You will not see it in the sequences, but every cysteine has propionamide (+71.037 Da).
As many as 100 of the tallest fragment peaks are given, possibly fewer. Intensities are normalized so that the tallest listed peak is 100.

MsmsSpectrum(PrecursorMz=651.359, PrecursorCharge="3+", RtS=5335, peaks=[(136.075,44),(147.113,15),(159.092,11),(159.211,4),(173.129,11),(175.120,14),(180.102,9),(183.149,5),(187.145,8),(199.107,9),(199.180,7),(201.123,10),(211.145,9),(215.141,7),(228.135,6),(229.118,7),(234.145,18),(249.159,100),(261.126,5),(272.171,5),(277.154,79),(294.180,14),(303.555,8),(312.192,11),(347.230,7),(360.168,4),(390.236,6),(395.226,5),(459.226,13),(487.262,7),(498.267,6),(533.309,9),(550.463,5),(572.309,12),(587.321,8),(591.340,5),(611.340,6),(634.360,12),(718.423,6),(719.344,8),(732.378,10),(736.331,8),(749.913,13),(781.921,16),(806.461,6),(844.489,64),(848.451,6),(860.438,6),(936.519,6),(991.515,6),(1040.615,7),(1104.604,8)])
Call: YIIPTIM(ox)LM(ox)PLTWLSK, probability 0.99
Modified residues: oxidation on M7 and oxidation on M9; Calculated monoisotopic mass: 1951.0563 Da; Matched intensity: 78%; Bond coverage: 10 of 15; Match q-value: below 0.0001; Observed mass: 1951.055 Da; Order taken from the database: Y1-I2, P4-M7, P10-L11
Annotation: 136.075 [imm. Y]; 147.113 [y1]; 159.092 [imm. W]; 173.129 [int(LS-CO)]; 183.149 [int(IP-CO)]; 187.145 [int(TI-CO)]; 199.107 [int(PT)]; 201.123 [int(LS)]; 211.145 [int(IP)]; 215.141 [int(TI)]; 234.145 [y2]; 249.159 [a2]; 261.126 [int(IM(ox))]; 277.154 [b2]; 294.180 [int(IPT-H2O)]; 312.192 [int(IPT)]; 347.230 [y3]; 390.236 [b3]; 459.226 [int(PTIM(ox))]; 487.262 [y8-H2O^2]; 533.309 [y4]; 572.309 [int(PTIM(ox)L)]; 634.360 [y5]; 719.344 [int(PTIM(ox)LM(ox))]; 781.921 [y13^2]; 844.489 [y7]; 848.451 [b7]; 991.515 [y8]; 1040.615 [y9-CH4SO]; 1104.604 [y9]

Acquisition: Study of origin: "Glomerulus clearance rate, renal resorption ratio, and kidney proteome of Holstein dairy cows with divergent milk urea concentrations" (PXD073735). Sample from Bos taurus. Conditions of this sample: strain: German Holstein; material: kidney cortex and medulla; medium: total mixed ration, 15% crude protein. Digestion was done with trypsin. The mass spectrometer was Q Exactive HF.